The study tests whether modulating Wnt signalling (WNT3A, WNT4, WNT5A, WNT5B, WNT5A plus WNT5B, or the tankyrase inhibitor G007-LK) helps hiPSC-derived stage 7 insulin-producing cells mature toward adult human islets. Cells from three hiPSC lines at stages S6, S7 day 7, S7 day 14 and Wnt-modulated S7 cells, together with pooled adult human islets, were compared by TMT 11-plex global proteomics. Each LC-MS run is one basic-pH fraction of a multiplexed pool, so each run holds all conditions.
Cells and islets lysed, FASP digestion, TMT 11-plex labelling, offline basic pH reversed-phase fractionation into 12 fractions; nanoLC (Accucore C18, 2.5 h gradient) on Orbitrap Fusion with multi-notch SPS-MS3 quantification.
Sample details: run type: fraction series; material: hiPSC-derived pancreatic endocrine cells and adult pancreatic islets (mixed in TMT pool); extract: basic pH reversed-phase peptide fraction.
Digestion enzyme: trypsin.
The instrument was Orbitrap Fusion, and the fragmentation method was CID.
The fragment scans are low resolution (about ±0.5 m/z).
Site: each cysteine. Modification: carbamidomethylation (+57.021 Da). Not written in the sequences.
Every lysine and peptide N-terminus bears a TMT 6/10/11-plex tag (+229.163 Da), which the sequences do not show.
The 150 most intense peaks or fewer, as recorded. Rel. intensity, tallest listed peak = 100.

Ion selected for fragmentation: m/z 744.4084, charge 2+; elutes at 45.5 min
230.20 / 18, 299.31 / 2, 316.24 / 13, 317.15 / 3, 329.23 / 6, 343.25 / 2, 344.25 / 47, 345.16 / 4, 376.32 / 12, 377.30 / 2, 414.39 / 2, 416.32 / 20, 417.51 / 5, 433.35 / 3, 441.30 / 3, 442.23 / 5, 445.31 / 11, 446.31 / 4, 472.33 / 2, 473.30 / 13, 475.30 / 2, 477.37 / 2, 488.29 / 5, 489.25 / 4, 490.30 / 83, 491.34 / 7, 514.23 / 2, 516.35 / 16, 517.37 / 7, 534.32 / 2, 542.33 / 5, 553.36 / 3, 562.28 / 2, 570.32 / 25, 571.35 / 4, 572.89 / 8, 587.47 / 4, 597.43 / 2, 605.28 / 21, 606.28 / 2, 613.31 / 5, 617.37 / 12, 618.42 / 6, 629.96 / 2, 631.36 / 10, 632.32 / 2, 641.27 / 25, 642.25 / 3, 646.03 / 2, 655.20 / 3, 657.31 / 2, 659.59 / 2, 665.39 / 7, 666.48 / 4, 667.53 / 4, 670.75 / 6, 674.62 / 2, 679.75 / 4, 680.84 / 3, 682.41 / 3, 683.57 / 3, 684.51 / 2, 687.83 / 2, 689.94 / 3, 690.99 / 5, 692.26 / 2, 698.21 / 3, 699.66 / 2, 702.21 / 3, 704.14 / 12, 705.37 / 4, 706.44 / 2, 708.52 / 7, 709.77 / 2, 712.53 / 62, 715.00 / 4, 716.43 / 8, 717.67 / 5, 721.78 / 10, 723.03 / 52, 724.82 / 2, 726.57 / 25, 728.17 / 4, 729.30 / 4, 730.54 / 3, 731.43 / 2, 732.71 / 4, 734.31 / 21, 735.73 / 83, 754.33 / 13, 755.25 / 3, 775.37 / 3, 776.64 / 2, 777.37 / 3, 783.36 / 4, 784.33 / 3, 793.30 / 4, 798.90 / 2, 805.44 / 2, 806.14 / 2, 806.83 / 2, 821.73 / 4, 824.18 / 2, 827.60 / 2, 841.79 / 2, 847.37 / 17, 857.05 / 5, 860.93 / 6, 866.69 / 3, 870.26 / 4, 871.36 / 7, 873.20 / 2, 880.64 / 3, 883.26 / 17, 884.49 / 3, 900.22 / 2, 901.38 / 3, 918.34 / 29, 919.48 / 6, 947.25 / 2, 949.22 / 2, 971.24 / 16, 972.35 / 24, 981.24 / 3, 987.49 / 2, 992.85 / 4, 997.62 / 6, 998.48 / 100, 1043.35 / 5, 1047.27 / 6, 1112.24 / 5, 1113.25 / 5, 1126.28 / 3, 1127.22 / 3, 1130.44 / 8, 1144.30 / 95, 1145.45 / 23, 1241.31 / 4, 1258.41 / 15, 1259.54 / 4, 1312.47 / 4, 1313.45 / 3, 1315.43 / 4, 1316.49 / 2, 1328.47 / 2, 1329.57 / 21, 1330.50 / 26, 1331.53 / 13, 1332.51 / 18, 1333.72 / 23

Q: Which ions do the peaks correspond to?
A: a1 316.24, b1 344.25, y1 376.32, y1 iso1 377.30, b2 441.30, y2-17 473.30, y2 490.30, y2 iso1 491.34, a3 542.33, b3-17 553.36, b3 570.32, b3 iso1 571.35, y8(2+) 572.89, y3 605.28, y3 iso1 606.28, b4 641.27, b4 iso1 642.25, y4 734.31, precursor-18(2+) 735.73, b5 754.33, b5 iso1 755.25, y5 847.37, b6 883.26, y6 918.34, y6 iso1 919.48, b7 998.48, y8 1144.30, y8 iso1 1145.45

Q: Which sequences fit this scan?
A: NPEAIEDNK (prob. 0.99)

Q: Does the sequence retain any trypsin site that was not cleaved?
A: Count: 0.

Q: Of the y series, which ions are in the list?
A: y1, y2, y3, y4, y5, y6 and y8.